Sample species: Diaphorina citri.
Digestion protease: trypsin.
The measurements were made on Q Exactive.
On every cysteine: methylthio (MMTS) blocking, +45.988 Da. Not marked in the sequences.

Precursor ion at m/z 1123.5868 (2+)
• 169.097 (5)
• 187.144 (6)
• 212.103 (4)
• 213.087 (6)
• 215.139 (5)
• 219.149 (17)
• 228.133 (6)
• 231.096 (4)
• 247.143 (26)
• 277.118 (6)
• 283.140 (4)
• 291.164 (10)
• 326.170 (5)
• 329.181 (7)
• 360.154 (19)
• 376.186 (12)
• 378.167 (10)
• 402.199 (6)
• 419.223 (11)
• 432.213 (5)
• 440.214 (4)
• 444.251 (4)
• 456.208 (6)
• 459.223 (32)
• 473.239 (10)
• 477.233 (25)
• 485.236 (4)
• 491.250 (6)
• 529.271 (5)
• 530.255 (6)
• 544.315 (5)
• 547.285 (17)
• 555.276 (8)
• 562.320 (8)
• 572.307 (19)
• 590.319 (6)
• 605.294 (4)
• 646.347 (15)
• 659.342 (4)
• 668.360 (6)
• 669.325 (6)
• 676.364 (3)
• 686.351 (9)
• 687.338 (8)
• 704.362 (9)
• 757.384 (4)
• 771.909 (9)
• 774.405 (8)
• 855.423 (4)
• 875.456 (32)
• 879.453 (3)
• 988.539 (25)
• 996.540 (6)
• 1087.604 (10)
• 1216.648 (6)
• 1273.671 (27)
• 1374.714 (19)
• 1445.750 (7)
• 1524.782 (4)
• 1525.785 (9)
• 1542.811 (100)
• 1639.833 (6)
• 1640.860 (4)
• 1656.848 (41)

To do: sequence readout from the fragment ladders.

The precursor's neutral mass is 2245.159 Da, given m/z 1123.5868 and charge 2+.

y series (read from the C-terminus; start 19.018, water plus a proton):
y(n) 291.164: +272.146 = a gap that this step does not resolve
y(n) 419.223: +128.059 = Q
y(n) 547.285: +128.062 = Q
y(n) 646.347: +99.062 = V
y(n) 774.405: +128.058 = Q
y(n) 875.456: +101.051 = T
y(n) 988.539: +113.083 = L/I
y(n) 1087.604: +99.065 = V
y(n) 1216.648: +129.044 = E
y(n) 1273.671: +57.023 = G
y(n) 1374.714: +101.043 = T
y(n) 1445.750: +71.036 = A
y(n) 1542.811: +97.061 = P
y(n) 1656.848: +114.037 = N
Last y ion to whole peptide (MH+): 589.32 = a gap that this step does not resolve

The b ions, taken from the N-terminus, build up from a proton (1.007):
b2 247.143: +246.136 = maybe F + V; order not shown
b3 376.186: +129.043 = E
b4 477.233: +101.047 = T
b5 590.319: +113.086 = L/I
b6 704.362: +114.043 = N

So far the sequence reads [gap 246.136]ETLNPATGEVLTQVQQ[gap 272.146], with masses in place of the unread parts. L = Leu or Ile.

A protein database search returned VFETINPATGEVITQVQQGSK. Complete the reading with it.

246.136 Da is VF, whose residues add up to 246.137.
272.146 Da is GSK, whose residues add up to 272.148.
Its calculated mass is 2245.159 Da, and the precursor gives 2245.159.

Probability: 99%
Peak assignments:
- 169.097: PA internal
- 187.144: TI-CO internal
- 212.103: NP internal
- 213.087: ET-H2O internal
- 215.139: TI internal
- 219.149: a2
- 228.133: IN internal
- 231.096: ET internal
- 247.143: b2
- 277.118: FE internal
- 283.140: NPA internal
- 291.164: y3
- 329.181: TIN internal
- 360.154: FET-H2O internal
- 376.186: b3
- 378.167: FET internal
- 402.199: y4-NH3
- 419.223: y4
- 456.208: PATGE internal
- 459.223: b4-H2O
- 477.233: b4
- 491.250: FETI internal
- 529.271: y5-H2O
- 530.255: y5-NH3
- 544.315: y10²⁺
- 547.285: y5
- 555.276: PATGEV internal
- 562.320: a5
- 572.307: b5-H2O
- 590.319: b5
- 646.347: y6
- 676.364: a6
- 686.351: b6-H2O
- 687.338: b6-NH3
- 704.362: b6
- 757.384: y7-NH3
- 771.909: y15²⁺
- 774.405: y7
- 855.423: b8-NH3
- 875.456: y8
- 988.539: y9
- 1087.604: y10
- 1216.648: y11
- 1273.671: y12
- 1374.714: y13
- 1445.750: y14
- 1524.782: y15-H2O
- 1525.785: y15-NH3
- 1542.811: y15
- 1639.833: y16-NH3
- 1656.848: y16